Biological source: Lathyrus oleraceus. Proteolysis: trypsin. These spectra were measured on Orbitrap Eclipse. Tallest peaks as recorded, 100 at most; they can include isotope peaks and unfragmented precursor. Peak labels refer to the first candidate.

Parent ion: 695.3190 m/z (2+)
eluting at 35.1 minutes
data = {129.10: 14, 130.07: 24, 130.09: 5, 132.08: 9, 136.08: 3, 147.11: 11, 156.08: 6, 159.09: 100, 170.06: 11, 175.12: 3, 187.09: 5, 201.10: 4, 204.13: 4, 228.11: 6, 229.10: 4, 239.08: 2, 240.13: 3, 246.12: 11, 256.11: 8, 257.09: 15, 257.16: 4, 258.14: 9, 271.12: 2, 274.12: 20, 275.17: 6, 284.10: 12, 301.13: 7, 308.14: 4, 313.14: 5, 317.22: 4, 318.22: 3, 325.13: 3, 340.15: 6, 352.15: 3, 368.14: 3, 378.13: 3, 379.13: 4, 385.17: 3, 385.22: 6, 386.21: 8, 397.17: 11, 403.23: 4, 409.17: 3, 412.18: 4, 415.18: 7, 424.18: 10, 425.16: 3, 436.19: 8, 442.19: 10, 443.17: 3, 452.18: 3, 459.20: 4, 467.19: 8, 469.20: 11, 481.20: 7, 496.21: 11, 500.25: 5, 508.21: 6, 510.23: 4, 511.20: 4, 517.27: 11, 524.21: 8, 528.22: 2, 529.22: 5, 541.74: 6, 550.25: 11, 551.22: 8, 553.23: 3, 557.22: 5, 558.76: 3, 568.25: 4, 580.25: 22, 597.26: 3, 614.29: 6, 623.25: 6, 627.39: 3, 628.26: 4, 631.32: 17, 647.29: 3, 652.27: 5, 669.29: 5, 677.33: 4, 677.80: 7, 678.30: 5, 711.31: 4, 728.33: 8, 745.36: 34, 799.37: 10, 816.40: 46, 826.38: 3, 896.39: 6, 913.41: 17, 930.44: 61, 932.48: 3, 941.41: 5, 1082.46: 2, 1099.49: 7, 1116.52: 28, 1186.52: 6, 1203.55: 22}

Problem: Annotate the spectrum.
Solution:
147.11	y1
275.17	y2
403.23	y3
517.27	y4
631.32	y5
745.36	y6
816.40	y7
930.44	y8
1116.52	y9
558.76	y9++
1203.55	y10
274.12	b2
129.10	y1-H2O
130.09	y1-NH3
257.16	y2-H2O
258.14	y2-NH3
385.22	y3-H2O
386.21	y3-NH3
500.25	y4-NH3
614.29	y5-NH3
728.33	y6-NH3
799.37	y7-NH3
913.41	y8-NH3
1099.49	y9-NH3
550.25	y9-NH3++
1186.52	y10-NH3
256.11	b2-H2O
442.19	b3-H2O
557.22	b4-NH3
628.26	b5-NH3
246.12	a2
301.13	internal WN
459.20	internal SWNA
159.09	imm(W)

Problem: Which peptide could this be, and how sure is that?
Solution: WSWNANNNQQK
Estimated confidence: 0.99